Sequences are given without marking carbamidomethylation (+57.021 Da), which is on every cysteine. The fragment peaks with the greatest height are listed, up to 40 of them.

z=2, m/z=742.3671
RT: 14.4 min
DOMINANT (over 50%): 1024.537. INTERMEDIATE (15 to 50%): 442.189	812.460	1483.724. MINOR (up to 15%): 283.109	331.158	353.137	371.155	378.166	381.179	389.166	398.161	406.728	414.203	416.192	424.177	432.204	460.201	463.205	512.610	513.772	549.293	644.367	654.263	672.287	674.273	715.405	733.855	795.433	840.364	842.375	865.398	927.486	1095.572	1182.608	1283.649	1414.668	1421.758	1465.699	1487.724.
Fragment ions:
371.155: b4-H2O
389.166: b4
406.728: y8²⁺
432.204: a5
442.189: b5-H2O
460.201: b5
644.367: y6
654.263: b7-H2O
672.287: b7
715.405: y7
733.855: parent-NH3²⁺
795.433: y8-NH3
812.460: y8
840.364: b9
927.486: y9
1024.537: y10
1095.572: y11
1182.608: y12
1283.649: y13
1483.724: parent
Best candidate: AETSAPDPAPTTVAR
Match probability: 0.99
Elemental formula: C62H102N18O24
Monoisotopic mass: 1482.7314 Da
Explained intensity: 85%
Cleavages seen: 8 of 14
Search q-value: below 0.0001
Protein match: Eukaryotic translation initiation factor 5B (PDIGIT_LOCUS7114, A0A9W4UDN3)
Precursor neutral mass: 1482.720 Da

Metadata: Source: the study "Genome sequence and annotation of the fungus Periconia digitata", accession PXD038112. The sample originates from Periconia digitata. Experimental condition: strain: Y3 (CNCM I-4278); material: mycelium. Digest: trypsin. Data acquired on timsTOF Pro.